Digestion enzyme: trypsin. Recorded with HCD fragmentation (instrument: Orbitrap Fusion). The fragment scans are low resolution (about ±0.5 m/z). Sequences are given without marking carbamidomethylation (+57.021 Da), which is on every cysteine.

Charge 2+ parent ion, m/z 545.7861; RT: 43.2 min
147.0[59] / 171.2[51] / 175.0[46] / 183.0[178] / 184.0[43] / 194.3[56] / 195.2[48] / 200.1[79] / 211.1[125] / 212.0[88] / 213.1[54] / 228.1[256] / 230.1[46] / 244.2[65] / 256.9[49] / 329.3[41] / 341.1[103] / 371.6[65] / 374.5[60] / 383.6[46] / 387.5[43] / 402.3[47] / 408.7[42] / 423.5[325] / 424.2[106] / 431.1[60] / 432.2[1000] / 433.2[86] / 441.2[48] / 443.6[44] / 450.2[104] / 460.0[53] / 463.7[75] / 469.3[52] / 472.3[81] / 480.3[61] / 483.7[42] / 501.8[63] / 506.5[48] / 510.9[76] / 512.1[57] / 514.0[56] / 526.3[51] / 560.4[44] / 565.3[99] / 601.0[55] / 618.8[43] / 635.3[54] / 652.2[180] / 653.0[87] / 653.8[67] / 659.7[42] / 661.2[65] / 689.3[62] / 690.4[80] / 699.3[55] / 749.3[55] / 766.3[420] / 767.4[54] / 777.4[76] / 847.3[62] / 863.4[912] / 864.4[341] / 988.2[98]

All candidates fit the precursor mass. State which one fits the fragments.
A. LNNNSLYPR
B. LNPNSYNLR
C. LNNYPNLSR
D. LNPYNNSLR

(B)

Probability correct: 0.99
Fragment annotation:
- 432.2: y7²⁺
- 863.4: y7
- 766.3: y6
- 864.4: y7 13C
- 228.1: b2
- 652.2: y5
- 211.1: b2-NH3
- 565.3: y4
- 200.1: a2
- 661.2: a6
- 689.3: b6
- 749.3: y6-NH3
- 767.4: y6 13C
- 635.3: y5-NH3
- 526.3: b5
- 402.3: y3
- 175.0: y1